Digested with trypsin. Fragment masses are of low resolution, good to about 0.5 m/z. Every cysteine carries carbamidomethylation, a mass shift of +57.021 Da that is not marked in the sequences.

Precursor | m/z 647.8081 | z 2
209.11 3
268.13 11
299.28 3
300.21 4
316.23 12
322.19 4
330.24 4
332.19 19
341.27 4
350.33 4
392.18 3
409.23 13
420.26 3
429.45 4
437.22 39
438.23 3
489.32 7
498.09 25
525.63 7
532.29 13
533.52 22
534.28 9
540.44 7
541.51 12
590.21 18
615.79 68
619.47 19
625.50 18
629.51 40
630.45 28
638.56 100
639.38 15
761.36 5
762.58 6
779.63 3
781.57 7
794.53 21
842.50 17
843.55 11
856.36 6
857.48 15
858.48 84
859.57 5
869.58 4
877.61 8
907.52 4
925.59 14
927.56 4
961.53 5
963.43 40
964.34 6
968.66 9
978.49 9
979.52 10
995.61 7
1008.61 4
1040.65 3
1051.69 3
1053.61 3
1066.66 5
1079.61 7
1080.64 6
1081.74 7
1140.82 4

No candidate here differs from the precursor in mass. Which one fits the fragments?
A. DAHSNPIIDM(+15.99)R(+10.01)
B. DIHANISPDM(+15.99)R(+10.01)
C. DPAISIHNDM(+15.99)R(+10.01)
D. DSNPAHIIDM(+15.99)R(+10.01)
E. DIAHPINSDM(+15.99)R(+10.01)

Final answer: E, DIAHPINSDM(+15.99)R(+10.01).

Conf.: 99%
Labelled peaks:
300.21  b3
332.19  y2
409.23  a4
437.22  b4
438.23  b4 M+1
590.21  y10++
619.47  a6
638.56  p-H2O++
858.48  y7
859.57  y7 M+1
963.43  b9
964.34  b9 M+1
978.49  y8-NH3
995.61  y8
1066.66  y9